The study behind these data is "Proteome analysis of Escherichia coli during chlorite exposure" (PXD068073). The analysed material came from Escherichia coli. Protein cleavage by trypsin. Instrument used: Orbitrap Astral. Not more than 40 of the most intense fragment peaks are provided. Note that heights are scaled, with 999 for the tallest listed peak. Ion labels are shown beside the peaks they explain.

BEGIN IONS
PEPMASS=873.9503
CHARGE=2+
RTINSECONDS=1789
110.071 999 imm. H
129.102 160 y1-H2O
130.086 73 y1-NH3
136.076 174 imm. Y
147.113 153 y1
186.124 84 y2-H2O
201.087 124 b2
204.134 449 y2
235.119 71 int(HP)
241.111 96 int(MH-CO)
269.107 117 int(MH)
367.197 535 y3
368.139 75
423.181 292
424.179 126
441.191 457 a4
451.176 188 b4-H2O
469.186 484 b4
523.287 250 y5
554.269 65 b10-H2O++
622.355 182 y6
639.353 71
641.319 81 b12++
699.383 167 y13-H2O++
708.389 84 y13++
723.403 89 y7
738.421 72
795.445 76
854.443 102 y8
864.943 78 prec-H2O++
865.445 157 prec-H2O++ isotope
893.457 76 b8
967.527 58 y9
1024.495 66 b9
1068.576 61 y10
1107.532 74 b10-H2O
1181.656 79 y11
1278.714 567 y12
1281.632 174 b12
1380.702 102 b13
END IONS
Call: EAMHPLTLMTVGVYGK
Match confidence: 0.99
Chemical formula: C78H127N19O22S2
Theoretical neutral mass: 1745.8844 Da
Precursor error: +0.9 ppm
From protein: Protein-methionine-sulfoxide reductase catalytic subunit MsrP (msrP, Q8XB74)
Residues: 212-227
Taxon: Escherichia coli
Neutral mass: 1745.886 Da
Stretches of unproven order: E1-A2